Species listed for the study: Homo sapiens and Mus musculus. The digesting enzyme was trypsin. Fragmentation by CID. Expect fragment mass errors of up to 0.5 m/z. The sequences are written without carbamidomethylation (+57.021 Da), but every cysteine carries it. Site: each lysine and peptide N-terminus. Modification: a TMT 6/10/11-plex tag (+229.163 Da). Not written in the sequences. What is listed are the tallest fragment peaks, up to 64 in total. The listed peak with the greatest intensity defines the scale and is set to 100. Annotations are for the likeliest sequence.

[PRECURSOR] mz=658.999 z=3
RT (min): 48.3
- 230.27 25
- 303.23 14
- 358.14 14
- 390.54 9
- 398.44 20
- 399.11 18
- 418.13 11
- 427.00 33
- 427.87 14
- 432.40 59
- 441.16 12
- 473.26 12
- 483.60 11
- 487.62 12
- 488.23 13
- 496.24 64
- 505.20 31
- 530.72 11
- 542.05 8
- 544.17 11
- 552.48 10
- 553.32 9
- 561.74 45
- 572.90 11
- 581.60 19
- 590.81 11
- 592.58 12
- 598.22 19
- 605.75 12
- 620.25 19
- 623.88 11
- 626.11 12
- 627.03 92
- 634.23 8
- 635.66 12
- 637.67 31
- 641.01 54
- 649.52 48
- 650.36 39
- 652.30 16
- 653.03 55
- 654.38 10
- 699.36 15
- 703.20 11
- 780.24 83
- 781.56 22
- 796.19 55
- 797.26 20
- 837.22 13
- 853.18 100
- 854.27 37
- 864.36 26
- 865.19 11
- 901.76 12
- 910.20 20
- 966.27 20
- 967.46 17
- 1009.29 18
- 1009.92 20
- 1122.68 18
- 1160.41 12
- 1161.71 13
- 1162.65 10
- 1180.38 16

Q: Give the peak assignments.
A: {"699.36": "y7", "796.19": "y8 +P", "398.44": "y8++", "853.18": "y9 +G", "427.00": "y9++", "966.27": "y10 +L", "483.60": "y10++", "598.22": "y12++ +TQ", "505.20": "b3 +STS", "652.30": "b4 +F", "780.24": "b5 +Q", "1009.29": "b7 +TQ", "561.74": "b8++ +L", "837.22": "b14++", "634.23": "b4-H2O", "418.13": "y4 or b2", "653.03": "prec-H2O+++", "797.26": "y8 isotope", "854.27": "y9 isotope"}

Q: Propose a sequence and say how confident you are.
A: STSFQTQLGPSGHDAGR
P(correct): 0.99
Competing matches: n/a

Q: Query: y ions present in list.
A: y7, y8, y9, y10 and y12.